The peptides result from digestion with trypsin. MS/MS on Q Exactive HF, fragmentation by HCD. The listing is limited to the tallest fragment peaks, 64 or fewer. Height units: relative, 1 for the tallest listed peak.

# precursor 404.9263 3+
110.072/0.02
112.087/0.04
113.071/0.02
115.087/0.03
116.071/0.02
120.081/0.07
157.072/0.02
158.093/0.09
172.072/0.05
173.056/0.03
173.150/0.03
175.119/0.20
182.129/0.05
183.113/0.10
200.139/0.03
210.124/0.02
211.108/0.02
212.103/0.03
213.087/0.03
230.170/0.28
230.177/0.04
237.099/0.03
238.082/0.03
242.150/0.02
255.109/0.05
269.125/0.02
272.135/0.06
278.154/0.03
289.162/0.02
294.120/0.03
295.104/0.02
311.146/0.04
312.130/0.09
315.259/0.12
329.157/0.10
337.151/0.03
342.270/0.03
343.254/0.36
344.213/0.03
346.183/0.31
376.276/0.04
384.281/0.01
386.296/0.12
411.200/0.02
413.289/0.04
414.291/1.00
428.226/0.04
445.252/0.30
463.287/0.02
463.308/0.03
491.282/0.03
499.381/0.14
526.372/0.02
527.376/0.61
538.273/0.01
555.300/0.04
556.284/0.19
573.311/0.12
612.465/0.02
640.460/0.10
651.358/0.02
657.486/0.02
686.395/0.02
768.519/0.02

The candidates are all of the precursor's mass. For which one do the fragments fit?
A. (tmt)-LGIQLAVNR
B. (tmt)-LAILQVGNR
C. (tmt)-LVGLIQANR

It is B, (tmt)-LAILQVGNR.

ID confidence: 99%
Explained peaks:
y1 175.119
y2 289.162
y3 346.183
y4 445.252
y5 573.311
y6 686.395
b1 343.254
b2 414.291
b3 527.376
b4 640.460
b5 768.519
y1-17 158.093
y2-17 272.135
y3-17 329.157
y4-17 428.226
y5-17 556.284
a1 315.259
a2 386.296
a3 499.381
a4 612.465
GN internal 172.072
LQ internal 242.150
immonium R-17 112.087
cleaved tag 230.170